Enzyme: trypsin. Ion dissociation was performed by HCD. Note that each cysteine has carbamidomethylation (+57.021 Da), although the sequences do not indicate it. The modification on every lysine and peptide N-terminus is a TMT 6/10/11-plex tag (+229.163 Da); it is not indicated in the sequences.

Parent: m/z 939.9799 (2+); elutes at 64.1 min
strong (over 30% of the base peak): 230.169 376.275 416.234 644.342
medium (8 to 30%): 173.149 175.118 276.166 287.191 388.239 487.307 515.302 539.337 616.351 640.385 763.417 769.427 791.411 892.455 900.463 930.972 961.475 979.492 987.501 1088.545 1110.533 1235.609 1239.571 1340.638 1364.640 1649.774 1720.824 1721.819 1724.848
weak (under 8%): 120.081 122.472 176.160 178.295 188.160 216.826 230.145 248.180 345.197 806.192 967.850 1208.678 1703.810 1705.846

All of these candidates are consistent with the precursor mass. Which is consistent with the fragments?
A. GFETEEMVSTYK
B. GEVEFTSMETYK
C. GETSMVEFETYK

B fits best. Matched ions (b and y): 6 for A, 17 for B and 9 for C.

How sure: very high, 99%
Ion assignments:
y1	376.275
y2	539.337
y3	640.385
y4	769.427
y5	900.463
y6	987.501
y7	1088.545
y8	1235.609
b1	287.191
b2	416.234
b3	515.302
b4	644.342
b5	791.411
b6	892.455
b7	979.492
b8	1110.533
b9	1239.571
b7-H2O	961.475
a2	388.239
a3	487.307
a4	616.351
a5	763.417
p-H2O++	930.972
imm(F)	120.081
intact tag	230.169